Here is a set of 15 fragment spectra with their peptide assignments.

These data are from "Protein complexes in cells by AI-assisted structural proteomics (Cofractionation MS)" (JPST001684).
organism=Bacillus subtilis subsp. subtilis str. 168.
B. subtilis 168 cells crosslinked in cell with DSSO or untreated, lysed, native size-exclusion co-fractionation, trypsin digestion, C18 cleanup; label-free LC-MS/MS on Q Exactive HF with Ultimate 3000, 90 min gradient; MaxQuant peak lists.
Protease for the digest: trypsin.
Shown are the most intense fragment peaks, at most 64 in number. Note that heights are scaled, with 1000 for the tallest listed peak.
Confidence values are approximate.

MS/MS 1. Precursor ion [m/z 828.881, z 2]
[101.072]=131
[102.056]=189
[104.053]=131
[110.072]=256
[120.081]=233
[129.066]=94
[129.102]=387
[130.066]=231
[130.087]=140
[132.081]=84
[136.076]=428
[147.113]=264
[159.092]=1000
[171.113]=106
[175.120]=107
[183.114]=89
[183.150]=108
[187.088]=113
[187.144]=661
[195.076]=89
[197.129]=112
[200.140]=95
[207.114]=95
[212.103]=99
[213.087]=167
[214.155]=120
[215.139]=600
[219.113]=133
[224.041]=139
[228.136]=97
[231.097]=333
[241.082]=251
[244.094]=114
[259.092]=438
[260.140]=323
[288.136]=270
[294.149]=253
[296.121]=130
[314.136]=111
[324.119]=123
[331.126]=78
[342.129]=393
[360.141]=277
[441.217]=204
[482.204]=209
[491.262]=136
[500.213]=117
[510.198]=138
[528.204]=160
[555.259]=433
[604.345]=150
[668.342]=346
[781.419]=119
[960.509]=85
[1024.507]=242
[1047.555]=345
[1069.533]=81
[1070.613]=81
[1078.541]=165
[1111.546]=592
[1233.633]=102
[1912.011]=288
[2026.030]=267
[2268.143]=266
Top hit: EETWSDQILNFM[Oxidation]K
Conf.: very strong
Fragment ions:
* 147.11 = y1
* 294.15 = y2
* 441.22 = y3
* 555.26 = y4
* 668.34 = y5
* 781.42 = y6
* 1024.51 = y8
* 1111.55 = y9
* 259.09 = b2
* 360.14 = b3
* 129.10 = y1-H2O
* 130.09 = y1-NH3
* 491.26 = y4-CH4SO
* 604.35 = y5-CH4SO
* 960.51 = y8-CH4SO
* 1233.63 = y10-CH4SO
* 241.08 = b2-H2O
* 342.13 = b3-H2O
* 528.20 = b4-H2O
* 102.06 = a1
* 231.10 = a2
* 200.14 = internal LN-CO
* 228.14 = internal LN
* 244.09 = internal DQ
* 260.14 = internal TW-CO
* 288.14 = internal TW
* 331.13 = internal SDQ
* 101.07 = Imm-Q
* 104.05 = Imm-M
* 120.08 = Imm-F
* 159.09 = Imm-W

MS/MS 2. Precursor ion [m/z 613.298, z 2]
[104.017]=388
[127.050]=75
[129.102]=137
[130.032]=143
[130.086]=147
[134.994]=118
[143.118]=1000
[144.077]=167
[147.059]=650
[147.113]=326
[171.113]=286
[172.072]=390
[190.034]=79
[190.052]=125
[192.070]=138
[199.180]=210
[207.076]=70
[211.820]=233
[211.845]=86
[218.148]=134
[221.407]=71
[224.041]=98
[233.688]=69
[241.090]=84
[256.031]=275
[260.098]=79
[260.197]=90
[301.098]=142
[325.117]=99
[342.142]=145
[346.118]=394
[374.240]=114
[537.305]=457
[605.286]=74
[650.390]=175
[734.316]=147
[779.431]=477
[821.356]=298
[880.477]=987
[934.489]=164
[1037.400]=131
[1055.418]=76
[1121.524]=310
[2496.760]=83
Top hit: NGC[+71.0371]TEIYNLK
Conf.: strong
Fragment ions:
* 147.11 = y1
* 260.20 = y2
* 374.24 = y3
* 537.31 = y4
* 650.39 = y5
* 779.43 = y6
* 880.48 = y7
* 172.07 = b2
* 346.12 = b3
* 129.10 = y1-H2O
* 130.09 = y1-NH3
* 144.08 = a2

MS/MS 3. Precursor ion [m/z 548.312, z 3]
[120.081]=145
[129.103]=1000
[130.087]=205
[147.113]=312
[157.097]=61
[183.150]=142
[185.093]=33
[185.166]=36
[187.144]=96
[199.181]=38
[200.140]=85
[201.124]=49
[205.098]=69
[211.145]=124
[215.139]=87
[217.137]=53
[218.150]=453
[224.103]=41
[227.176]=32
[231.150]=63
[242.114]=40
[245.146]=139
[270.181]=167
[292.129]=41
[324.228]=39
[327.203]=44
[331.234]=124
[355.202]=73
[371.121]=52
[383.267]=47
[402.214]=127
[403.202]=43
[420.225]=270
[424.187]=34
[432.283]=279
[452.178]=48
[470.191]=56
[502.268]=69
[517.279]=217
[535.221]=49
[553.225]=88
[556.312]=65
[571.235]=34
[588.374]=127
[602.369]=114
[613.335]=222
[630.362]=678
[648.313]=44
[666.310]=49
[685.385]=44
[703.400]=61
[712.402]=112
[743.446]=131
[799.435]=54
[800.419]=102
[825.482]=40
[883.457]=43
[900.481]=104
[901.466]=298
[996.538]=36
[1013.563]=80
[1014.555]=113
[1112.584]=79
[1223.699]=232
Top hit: VANGLTSERLKQQAK
Conf.: strong
Fragment ions:
* 147.11 = y1
* 218.15 = y2
* 602.37 = y5
* 556.31 = b6
* 129.10 = y1-H2O
* 130.09 = y1-NH3
* 200.14 = y2-H2O
* 201.12 = y2-NH3

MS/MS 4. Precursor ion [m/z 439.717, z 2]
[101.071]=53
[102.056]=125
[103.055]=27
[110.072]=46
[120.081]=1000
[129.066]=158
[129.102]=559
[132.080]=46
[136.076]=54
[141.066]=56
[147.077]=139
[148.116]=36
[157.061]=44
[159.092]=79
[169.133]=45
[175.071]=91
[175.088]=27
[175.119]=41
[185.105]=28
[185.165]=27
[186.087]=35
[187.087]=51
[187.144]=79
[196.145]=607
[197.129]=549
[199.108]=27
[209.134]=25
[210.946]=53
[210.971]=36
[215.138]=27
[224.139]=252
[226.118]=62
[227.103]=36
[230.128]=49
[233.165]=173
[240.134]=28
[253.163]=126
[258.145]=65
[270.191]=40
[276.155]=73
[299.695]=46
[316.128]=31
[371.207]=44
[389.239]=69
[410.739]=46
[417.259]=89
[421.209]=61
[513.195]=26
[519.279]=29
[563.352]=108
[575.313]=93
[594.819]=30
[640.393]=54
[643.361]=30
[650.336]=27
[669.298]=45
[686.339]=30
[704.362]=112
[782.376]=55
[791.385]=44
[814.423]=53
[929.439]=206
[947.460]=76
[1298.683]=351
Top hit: SSEWLEK
Conf.: strong
Fragment ions:
* 276.16 = y2
* 389.24 = y3
* 575.31 = y4
* 704.36 = y5
* 791.39 = y6
* 175.07 = b2
* 129.10 = y1-H2O
* 258.15 = y2-H2O
* 157.06 = b2-H2O
* 147.08 = a2
* 102.06 = Imm-E
* 159.09 = Imm-W

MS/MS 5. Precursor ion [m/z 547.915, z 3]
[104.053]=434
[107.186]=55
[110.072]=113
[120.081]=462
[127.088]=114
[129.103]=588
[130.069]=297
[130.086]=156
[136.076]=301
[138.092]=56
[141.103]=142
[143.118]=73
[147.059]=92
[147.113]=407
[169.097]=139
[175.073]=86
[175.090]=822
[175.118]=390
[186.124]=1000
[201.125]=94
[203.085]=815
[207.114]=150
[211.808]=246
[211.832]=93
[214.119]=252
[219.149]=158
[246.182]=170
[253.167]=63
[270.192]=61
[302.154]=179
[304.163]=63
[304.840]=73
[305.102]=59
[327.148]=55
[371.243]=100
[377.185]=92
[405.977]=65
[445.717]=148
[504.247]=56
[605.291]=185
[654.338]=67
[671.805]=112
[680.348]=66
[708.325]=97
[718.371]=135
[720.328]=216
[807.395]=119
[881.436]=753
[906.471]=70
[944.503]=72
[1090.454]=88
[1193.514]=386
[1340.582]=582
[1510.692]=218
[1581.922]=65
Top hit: MAVFC[+71.0371]EGGAEAC[+71.0371]RR
Conf.: strong
Fragment ions:
* 175.12 = y1
* 445.72 = y8 2+
* 1193.51 = y10
* 1340.58 = y11
* 720.33 = y12 2+
* 1510.69 = y13
* 203.09 = b2
* 302.15 = b3
* 175.09 = a2
* 104.05 = Imm-M
* 120.08 = Imm-F

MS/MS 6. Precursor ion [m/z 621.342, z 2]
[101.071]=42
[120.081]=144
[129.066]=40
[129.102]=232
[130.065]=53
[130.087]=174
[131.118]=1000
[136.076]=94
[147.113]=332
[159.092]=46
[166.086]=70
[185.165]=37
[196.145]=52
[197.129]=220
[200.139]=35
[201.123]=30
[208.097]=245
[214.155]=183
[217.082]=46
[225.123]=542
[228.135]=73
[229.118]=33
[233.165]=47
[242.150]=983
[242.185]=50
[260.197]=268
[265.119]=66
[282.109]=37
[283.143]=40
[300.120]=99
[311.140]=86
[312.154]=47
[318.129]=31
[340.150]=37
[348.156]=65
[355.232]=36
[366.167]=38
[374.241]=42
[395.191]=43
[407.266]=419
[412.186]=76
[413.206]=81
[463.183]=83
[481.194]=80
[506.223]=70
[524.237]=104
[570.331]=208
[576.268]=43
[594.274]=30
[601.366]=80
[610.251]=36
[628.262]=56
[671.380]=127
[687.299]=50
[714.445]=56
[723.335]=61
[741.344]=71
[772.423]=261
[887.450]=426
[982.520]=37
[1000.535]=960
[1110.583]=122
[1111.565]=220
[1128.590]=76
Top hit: IQLDTTYFLK
Conf.: very strong
Fragment ions:
* 147.11 = y1
* 260.20 = y2
* 407.27 = y3
* 570.33 = y4
* 671.38 = y5
* 772.42 = y6
* 887.45 = y7
* 1000.54 = y8
* 1128.59 = y9
* 242.15 = b2
* 355.23 = b3
* 129.10 = y1-H2O
* 130.09 = y1-NH3
* 242.19 = y2-H2O
* 982.52 = y8-H2O
* 1110.58 = y9-H2O
* 1111.57 = y9-NH3
* 225.12 = b2-NH3
* 214.16 = a2
* 201.12 = internal LD-CO
* 217.08 = internal DT
* 229.12 = internal LD
* 265.12 = internal TY
* 283.14 = internal YF-CO
* 300.12 = internal DTT-H2O
* 311.14 = internal YF
* 318.13 = internal DTT
* 348.16 = internal TTY-H2O
* 366.17 = internal TTY
* 412.19 = internal TYF
* 481.19 = internal DTTY
* 101.07 = Imm-Q
* 120.08 = Imm-F
* 136.08 = Imm-Y

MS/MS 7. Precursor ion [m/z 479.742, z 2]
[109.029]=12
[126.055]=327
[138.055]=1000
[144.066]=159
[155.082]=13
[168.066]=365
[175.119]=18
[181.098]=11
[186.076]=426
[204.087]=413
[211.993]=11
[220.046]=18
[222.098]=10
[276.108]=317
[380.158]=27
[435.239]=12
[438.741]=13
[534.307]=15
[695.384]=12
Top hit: [Gln->pyro-Glu]-QANGAVM[Oxidation]IR
Conf.: strong
Fragment ions:
* 175.12 = y1
* 435.24 = y3
* 534.31 = y4
* 155.08 = a2

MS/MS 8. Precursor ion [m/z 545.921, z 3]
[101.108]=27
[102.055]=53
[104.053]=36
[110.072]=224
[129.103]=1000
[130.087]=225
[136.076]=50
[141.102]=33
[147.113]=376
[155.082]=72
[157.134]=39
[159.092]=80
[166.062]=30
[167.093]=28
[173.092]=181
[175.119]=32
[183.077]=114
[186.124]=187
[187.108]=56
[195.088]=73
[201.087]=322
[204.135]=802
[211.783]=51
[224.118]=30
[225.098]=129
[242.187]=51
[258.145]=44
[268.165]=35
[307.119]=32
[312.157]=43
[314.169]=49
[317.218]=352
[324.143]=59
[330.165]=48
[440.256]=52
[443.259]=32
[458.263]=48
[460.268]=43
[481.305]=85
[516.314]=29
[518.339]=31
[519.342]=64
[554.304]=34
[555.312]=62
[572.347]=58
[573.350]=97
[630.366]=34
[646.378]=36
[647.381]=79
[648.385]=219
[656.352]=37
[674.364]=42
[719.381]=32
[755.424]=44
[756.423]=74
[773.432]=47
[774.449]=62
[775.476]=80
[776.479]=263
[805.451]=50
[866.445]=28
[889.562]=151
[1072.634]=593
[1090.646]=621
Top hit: WHESMPQYHVGHK
Conf.: strong
Fragment ions:
* 147.11 = y1
* 440.26 = y4
* 324.14 = b2
* 129.10 = y1-H2O
* 130.09 = y1-NH3
* 101.11 = Imm-K
* 102.06 = Imm-E
* 104.05 = Imm-M
* 110.07 = Imm-H
* 136.08 = Imm-Y
* 159.09 = Imm-W

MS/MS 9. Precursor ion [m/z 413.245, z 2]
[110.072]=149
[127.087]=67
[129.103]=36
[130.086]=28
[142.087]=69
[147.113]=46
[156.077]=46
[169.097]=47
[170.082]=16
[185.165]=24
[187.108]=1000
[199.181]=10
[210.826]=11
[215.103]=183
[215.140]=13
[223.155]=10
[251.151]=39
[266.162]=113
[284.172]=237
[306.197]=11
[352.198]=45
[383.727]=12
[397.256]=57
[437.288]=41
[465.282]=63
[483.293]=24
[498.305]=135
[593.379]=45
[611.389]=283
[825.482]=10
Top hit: DVLTIHK
Conf.: very strong
Fragment ions:
* 147.11 = y1
* 284.17 = y2
* 397.26 = y3
* 498.31 = y4
* 611.39 = y5
* 306.20 = y5 2+
* 215.10 = b2
* 129.10 = y1-H2O
* 130.09 = y1-NH3
* 266.16 = y2-H2O
* 593.38 = y5-H2O
* 187.11 = a2
* 825.48 = prec
* 215.14 = internal LT
* 223.16 = internal IH-CO
* 251.15 = internal IH
* 352.20 = internal TIH
* 465.28 = internal LTIH
* 110.07 = Imm-H

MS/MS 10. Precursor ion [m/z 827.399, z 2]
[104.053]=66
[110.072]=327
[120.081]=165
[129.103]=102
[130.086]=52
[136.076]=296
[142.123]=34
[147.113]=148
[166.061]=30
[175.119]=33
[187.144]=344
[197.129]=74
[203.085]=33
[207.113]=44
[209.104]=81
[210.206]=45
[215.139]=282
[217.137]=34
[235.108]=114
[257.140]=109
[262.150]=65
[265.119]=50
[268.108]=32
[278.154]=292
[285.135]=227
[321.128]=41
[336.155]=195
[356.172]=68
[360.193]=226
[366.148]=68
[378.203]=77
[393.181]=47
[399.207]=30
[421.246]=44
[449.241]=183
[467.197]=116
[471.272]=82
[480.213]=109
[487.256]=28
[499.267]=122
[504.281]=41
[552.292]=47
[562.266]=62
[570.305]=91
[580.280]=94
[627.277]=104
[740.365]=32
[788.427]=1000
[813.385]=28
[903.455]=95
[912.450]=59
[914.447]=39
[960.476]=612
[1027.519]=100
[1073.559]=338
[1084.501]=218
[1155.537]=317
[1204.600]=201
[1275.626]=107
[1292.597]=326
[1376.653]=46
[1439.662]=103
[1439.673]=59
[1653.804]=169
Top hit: TIFHAGDTALFSDMK
Conf.: very strong
Fragment ions:
* 147.11 = y1
* 278.15 = y2
* 393.18 = y3
* 480.21 = y4
* 627.28 = y5
* 740.37 = y6
* 912.45 = y8
* 1084.50 = y10
* 1155.54 = y11
* 1292.60 = y12
* 1439.66 = y13
* 215.14 = b2
* 499.27 = b4
* 570.31 = b5
* 914.45 = b9
* 1027.52 = b10
* 1376.65 = b13
* 129.10 = y1-H2O
* 130.09 = y1-NH3
* 197.13 = b2-H2O
* 552.29 = b5-H2O
* 187.14 = a2
* 471.27 = a4
* 1653.80 = prec
* 356.17 = internal FHA
* 104.05 = Imm-M
* 110.07 = Imm-H
* 120.08 = Imm-F

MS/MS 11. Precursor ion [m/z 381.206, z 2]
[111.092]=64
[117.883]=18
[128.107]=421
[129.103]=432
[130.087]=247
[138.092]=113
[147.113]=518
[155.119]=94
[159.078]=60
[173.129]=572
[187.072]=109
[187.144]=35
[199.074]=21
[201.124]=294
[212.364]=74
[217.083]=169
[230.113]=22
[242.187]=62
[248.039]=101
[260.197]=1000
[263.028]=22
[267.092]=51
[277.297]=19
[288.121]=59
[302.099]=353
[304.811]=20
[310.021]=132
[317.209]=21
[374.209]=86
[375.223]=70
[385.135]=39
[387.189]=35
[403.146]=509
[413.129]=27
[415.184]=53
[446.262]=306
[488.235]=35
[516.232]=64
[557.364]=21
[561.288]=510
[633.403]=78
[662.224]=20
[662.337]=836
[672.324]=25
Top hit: VTDADIK
Conf.: very strong
Fragment ions:
* 147.11 = y1
* 260.20 = y2
* 375.22 = y3
* 446.26 = y4
* 561.29 = y5
* 662.34 = y6
* 201.12 = b2
* 387.19 = b4
* 129.10 = y1-H2O
* 130.09 = y1-NH3
* 242.19 = y2-H2O
* 173.13 = a2
* 159.08 = internal DA-CO
* 187.07 = internal DA
* 217.08 = internal TD
* 288.12 = internal TDA
* 302.10 = internal DAD
* 403.15 = internal TDAD
* 415.18 = internal DADI

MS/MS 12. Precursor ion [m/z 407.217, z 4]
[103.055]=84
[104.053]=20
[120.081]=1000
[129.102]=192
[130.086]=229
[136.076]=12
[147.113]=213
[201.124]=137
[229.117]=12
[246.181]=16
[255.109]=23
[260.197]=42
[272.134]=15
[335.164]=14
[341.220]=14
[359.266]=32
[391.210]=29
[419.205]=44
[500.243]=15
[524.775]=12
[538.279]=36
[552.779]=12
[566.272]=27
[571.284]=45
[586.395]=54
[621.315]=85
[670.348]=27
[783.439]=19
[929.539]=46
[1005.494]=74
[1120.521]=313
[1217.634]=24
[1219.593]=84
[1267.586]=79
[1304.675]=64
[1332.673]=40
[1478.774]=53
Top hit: FDRFMALRDDVLK
Conf.: very strong
Fragment ions:
* 147.11 = y1
* 260.20 = y2
* 359.27 = y3
* 929.54 = y8
* 1478.77 = y12
* 419.21 = b3
* 566.27 = b4
* 1267.59 = b10
* 129.10 = y1-H2O
* 130.09 = y1-NH3
* 391.21 = a3
* 538.28 = a4
* 272.13 = internal DR
* 500.24 = internal LRDD
* 104.05 = Imm-M
* 120.08 = Imm-F

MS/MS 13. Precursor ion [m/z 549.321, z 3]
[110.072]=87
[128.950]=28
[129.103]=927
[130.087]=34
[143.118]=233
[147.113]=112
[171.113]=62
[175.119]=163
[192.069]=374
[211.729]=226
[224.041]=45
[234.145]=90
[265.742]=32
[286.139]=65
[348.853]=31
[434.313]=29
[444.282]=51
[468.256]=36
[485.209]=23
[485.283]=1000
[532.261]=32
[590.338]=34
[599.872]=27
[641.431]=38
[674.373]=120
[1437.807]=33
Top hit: AVKPAHQSNRLPLSK
Conf.: strong
Fragment ions:
* 147.11 = y1
* 234.15 = y2
* 444.28 = y4
* 590.34 = y10 2+
* 674.37 = y12 2+
* 171.11 = b2
* 129.10 = y1-H2O
* 130.09 = y1-NH3
* 143.12 = a2
* 110.07 = Imm-H

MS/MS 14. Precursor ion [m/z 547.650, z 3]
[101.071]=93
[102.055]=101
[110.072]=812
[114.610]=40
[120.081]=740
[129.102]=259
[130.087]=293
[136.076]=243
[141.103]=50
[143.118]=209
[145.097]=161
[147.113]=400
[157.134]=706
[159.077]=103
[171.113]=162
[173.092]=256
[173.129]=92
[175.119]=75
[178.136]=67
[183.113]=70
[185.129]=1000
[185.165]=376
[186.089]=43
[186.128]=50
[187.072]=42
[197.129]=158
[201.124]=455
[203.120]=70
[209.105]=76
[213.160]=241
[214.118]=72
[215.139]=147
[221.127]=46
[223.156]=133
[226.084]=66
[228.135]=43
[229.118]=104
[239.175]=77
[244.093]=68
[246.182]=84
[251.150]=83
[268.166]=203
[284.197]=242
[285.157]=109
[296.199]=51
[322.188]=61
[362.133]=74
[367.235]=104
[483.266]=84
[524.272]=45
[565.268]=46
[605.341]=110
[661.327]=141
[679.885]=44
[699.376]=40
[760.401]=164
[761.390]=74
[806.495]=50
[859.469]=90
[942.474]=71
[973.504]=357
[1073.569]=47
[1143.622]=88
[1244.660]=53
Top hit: LAVLTAVNVVHDYVK
Conf.: very strong
Fragment ions:
* 147.11 = y1
* 246.18 = y2
* 524.27 = y4
* 661.33 = y5
* 760.40 = y6
* 859.47 = y7
* 973.50 = y8
* 1143.62 = y10
* 1244.66 = y11
* 185.13 = b2
* 284.20 = b3
* 129.10 = y1-H2O
* 130.09 = y1-NH3
* 157.13 = a2
* 143.12 = internal AV-CO
* 145.10 = internal TA-CO
* 171.11 = internal AV
* 173.09 = internal TA
* 185.17 = internal VL-CO
* 197.13 = internal LT-H2O
* 213.16 = internal VL
* 214.12 = internal VN
* 215.14 = internal LT
* 285.16 = internal AVN
* 110.07 = Imm-H
* 136.08 = Imm-Y

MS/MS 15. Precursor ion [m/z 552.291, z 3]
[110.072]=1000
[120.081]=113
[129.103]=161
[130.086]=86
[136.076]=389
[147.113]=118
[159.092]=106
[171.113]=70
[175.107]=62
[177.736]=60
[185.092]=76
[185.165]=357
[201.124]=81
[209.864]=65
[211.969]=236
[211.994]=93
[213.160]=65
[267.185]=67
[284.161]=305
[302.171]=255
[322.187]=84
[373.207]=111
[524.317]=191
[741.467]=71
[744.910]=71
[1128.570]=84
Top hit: VLQWAETGIHFPEK
Conf.: strong
Fragment ions:
* 147.11 = y1
* 373.21 = y3
* 1128.57 = y10
* 213.16 = b2
* 129.10 = y1-H2O
* 130.09 = y1-NH3
* 185.17 = a2
* 171.11 = internal GI
* 110.07 = Imm-H
* 120.08 = Imm-F
* 159.09 = Imm-W